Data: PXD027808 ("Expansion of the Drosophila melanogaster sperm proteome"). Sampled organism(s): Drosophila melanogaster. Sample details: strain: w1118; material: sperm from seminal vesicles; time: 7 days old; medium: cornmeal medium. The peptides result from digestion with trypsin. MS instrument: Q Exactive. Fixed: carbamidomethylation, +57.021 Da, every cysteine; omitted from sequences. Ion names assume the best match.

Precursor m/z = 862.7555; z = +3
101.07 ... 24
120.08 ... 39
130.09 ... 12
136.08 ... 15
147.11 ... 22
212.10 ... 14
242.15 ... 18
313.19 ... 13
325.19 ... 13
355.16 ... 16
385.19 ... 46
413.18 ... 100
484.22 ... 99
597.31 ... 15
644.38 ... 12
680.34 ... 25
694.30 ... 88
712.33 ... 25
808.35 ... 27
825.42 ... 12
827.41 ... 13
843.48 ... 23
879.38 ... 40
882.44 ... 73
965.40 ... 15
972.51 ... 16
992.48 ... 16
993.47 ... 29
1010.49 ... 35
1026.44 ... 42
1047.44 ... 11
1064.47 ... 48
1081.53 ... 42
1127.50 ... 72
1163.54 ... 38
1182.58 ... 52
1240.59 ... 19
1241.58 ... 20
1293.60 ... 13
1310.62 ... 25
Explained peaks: 147.11 [y(1) +K]; 712.33 [y(5)]; 825.42 [y(6) +L]; 882.44 [y(7) +G]; 1010.49 [y(8) +Q]; 1081.53 [y(9) +A]; 1182.58 [y(10) +T]; 1310.62 [y(11) +Q]; 965.40 [b(9)]; 1064.47 [b(10) +V]; 1163.54 [b(11) +V]; 130.09 [y(1)-NH3]; 992.48 [y(8)-H2O]; 993.47 [y(8)-NH3]; 1293.60 [y(11)-NH3]; 1047.44 [b(10)-NH3]; 101.07 [a(2)]; 242.15 [int(IQ)]; 120.08 [Imm-F]; 136.08 [Imm-Y]
Call: AGFDSMNELVVIQTAQGLCEYIK, very strong, 99%
Matched intensity: 44%
Backbone bonds with an ion: 11 of 22
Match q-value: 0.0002
Protein match: AT28824p (Pgm2a, Q86NU8)
Position in protein: 95-117
Taxon: Drosophila melanogaster
Neutral mass: 2585.245 Da
Order not fixed by the main ion series: A1-L9, C19-I22